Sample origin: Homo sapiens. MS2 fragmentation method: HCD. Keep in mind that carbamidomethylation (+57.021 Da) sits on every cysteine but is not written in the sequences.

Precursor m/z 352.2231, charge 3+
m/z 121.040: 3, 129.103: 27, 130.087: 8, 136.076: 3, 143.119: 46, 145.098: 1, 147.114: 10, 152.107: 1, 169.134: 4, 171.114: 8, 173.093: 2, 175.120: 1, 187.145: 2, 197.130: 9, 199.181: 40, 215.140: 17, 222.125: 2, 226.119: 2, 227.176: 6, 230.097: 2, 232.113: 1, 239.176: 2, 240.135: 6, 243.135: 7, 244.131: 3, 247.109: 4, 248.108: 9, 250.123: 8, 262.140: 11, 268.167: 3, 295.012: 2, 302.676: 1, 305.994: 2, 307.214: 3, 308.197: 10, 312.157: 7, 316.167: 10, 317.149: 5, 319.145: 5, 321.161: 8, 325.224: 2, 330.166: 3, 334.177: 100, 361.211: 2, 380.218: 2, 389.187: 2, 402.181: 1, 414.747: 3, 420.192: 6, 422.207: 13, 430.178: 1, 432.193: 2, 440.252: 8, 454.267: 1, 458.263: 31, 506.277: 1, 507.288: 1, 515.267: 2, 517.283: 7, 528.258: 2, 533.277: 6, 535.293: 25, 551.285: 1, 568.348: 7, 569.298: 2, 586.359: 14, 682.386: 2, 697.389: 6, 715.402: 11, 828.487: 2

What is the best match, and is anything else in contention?
LILEKPVDK (high)

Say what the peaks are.
199.181,a2
458.263,y4
129.103,y1-H2O
586.359,y5
262.140,y2
715.402,y6
147.114,y1
130.087,y1-NH3
440.252,y4-H2O
312.157,int PVD
568.348,y5-H2O
227.176,b2
697.389,y6-H2O
414.747,y7++
244.131,y2-H2O
361.211,y3
325.224,int KPV
828.487,y7
454.267,int EKPV

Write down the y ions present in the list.
y1, y2, y3, y4, y5, y6 and y7.

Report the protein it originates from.
Probable bifunctional dTTP/UTP pyrophosphatase/methyltransferase protein (ASMTL, O95671), residues 96 to 104.

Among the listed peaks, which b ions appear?
b2.

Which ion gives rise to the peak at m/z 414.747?
m/z 414.747: y7++, the last 7 residues (LEKPVDK), charge 2+.